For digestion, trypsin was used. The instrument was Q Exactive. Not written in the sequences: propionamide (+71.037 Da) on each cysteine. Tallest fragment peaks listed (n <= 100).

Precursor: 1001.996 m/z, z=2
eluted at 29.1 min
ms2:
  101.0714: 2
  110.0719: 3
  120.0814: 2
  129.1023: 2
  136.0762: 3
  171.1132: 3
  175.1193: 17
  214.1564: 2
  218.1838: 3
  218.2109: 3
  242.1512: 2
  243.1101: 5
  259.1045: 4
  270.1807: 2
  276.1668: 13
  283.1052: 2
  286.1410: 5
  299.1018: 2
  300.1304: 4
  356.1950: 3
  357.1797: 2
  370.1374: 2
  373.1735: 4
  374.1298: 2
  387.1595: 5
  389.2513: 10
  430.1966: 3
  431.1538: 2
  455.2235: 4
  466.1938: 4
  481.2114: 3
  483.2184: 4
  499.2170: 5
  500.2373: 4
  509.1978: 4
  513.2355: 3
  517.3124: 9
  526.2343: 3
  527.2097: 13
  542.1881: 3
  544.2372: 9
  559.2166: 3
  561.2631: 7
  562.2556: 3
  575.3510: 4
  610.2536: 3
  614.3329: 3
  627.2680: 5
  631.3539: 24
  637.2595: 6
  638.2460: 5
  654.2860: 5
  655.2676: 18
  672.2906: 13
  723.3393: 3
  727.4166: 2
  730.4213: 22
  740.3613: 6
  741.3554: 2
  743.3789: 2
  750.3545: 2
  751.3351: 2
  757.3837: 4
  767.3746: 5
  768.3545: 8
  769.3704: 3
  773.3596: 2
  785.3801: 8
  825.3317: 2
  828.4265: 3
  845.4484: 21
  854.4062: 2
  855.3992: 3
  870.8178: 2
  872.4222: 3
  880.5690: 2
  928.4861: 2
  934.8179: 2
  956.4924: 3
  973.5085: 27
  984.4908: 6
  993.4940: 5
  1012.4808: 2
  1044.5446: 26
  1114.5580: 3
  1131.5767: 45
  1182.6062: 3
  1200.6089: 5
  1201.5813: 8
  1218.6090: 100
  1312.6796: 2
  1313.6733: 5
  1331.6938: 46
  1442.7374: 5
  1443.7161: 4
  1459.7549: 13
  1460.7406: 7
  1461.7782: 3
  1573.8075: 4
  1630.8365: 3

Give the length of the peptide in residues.
Its length is 19 residues.

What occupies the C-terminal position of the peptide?
Arginine, i.e. R.

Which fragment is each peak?
175.12 y1 +R
276.17 y2 +T
389.25 y3 +L
517.31 y4 +Q
631.35 y5 +N
730.42 y6 +V
845.45 y7 +D
973.51 y8 +Q
1044.54 y9 +A
1131.58 y10 +S
1218.61 y11 +S
1331.69 y12 +L
1459.75 y13 +Q
1573.81 y14 +N
171.11 b2 +LG
286.14 b3 +D
373.17 b4 +S
430.20 b5 +G
544.24 b6 +N
672.29 b7 +Q
785.38 b8 +L
614.33 y5-NH3
828.43 y7-NH3
1114.56 y10-NH3
1200.61 y11-H2O
1201.58 y11-NH3
1313.67 y12-H2O
1442.74 y13-NH3
527.21 b6-NH3
654.29 b7-H2O
655.27 b7-NH3
767.37 b8-H2O
768.35 b8-NH3
854.41 b9-H2O
1012.48 b11-H2O
757.38 a8
214.16 internal QL-CO
242.15 internal QL
243.11 internal NQ
259.10 internal SGN
300.13 internal GNQ
356.20 internal NQL
374.13 internal DSGN
101.07 Q immonium

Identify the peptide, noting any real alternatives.
- LGDSGNQLSSAQDVNQLTR 99%

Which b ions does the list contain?
b2, b3, b4, b5, b6, b7 and b8.

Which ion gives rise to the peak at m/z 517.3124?
m/z 517.3124 is identified as y4, representing the last 4 residues (QLTR), charge 1+.

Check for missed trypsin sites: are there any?
No site was missed.